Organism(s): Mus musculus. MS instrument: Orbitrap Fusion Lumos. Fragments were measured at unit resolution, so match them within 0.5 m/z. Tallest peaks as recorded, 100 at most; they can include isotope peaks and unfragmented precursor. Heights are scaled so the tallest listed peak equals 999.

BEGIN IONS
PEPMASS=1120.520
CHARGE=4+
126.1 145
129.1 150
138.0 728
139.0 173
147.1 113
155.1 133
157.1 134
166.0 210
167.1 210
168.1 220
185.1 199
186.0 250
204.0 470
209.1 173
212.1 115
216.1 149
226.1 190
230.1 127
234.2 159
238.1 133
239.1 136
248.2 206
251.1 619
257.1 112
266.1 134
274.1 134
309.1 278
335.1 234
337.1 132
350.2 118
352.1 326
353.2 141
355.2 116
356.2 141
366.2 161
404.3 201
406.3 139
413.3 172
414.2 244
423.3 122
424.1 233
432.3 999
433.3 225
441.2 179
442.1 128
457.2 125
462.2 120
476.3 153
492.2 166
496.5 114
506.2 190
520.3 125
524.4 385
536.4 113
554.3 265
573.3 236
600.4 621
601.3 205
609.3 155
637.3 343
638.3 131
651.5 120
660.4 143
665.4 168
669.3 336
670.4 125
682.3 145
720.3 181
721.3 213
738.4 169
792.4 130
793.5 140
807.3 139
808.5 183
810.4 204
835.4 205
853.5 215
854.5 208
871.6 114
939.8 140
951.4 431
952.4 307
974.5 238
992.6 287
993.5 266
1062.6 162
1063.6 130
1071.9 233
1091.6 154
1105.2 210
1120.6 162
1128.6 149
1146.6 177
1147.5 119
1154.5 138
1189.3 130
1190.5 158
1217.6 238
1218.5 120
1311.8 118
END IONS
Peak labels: -
Proposed sequence: not identified